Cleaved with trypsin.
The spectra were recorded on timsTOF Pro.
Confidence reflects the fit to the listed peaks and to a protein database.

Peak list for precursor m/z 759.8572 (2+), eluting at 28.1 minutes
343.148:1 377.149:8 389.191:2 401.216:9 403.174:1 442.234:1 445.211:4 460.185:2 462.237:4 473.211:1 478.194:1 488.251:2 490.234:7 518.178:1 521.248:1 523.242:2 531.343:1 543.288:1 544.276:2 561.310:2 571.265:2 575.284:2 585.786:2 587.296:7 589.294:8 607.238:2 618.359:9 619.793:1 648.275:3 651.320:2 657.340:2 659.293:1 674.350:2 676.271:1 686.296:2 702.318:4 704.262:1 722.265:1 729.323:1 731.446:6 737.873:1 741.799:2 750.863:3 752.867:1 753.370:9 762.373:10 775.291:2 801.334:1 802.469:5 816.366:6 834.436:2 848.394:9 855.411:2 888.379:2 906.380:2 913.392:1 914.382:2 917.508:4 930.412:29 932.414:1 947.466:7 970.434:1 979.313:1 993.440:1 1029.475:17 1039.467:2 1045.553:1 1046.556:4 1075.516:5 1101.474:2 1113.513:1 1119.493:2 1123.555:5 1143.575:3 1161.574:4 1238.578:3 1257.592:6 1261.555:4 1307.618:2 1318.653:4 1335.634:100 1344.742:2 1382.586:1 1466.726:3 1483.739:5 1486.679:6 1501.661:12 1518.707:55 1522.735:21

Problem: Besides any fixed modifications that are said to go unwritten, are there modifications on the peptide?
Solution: No, none.

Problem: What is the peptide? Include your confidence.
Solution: FNDLVNNDWPER (very high, 99%)

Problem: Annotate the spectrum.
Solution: 377.149: b3, 401.216: y3, 442.234: internal NDLV, 462.237: a4, 473.211: b4-NH3, 490.234: b4, 587.296: y4, 589.294: b5, 702.318: y5, 816.366: y6, 913.392: y7-NH3, 930.412: y7, 932.414: b8, 1029.475: y8, 1101.474: b9-NH3, 1257.592: y10, 1518.707: parent

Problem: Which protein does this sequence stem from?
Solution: Oxysterol-binding protein 9 (AM587_10009624, W2LN52), residues 11 to 22; it is shared, with other genes numbering 1.